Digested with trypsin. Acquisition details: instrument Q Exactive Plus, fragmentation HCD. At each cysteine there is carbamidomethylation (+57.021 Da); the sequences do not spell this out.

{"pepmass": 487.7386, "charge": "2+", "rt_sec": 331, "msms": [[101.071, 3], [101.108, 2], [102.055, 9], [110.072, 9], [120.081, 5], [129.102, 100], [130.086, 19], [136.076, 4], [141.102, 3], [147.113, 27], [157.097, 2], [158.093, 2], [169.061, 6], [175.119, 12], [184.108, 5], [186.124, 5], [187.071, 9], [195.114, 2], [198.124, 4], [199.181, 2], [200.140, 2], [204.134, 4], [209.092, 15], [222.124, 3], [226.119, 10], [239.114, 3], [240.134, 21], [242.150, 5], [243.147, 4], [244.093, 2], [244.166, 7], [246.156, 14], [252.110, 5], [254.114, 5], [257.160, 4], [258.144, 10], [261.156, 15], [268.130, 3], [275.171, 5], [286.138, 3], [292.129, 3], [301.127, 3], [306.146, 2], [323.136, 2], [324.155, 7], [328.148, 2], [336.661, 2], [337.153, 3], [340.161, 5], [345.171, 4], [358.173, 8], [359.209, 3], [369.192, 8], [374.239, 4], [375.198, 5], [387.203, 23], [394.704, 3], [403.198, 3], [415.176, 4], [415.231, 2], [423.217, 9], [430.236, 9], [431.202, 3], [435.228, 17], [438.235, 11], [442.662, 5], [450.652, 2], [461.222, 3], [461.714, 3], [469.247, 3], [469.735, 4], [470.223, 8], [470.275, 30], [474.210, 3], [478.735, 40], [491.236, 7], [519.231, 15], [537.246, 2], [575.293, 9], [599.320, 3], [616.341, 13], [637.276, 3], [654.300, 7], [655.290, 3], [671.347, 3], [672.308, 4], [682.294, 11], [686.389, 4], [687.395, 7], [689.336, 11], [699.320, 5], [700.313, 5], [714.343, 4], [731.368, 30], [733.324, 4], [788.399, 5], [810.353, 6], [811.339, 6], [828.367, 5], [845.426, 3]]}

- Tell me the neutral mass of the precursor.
  Neutral mass = 2 × (m/z − 1.00728) = 973.463 Da.

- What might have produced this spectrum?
  EGVNHYQK, 0.99

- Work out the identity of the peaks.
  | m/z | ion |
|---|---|
| 101.07 | Imm-Q |
| 101.11 | Imm-K |
| 102.06 | a1 |
| 110.07 | Imm-H |
| 129.10 | y1-H2O |
| 130.09 | y1-NH3 |
| 136.08 | Imm-Y |
| 147.11 | y1 |
| 169.06 | b2-H2O |
| 187.07 | b2 |
| 257.16 | y2-H2O |
| 258.14 | a3 |
| 268.13 | b3-H2O |
| 275.17 | y2 |
| 286.14 | b3 |
| 336.66 | y5-NH3 2+ |
| 345.17 | y5 2+ |
| 394.70 | y6 2+ |
| 415.18 | int. NHY |
| 423.22 | y7 2+ |
| 438.24 | y3 |
| 478.74 | prec-H2O 2+ |
| 519.23 | b5-H2O |
| 537.25 | b5 |
| 575.29 | y4 |
| 672.31 | y5-NH3 |
| 682.29 | b6-H2O |
| 689.34 | y5 |
| 788.40 | y6 |
| 810.35 | b7-H2O |
| 811.34 | b7-NH3 |
| 828.37 | b7 |
| 845.43 | y7 |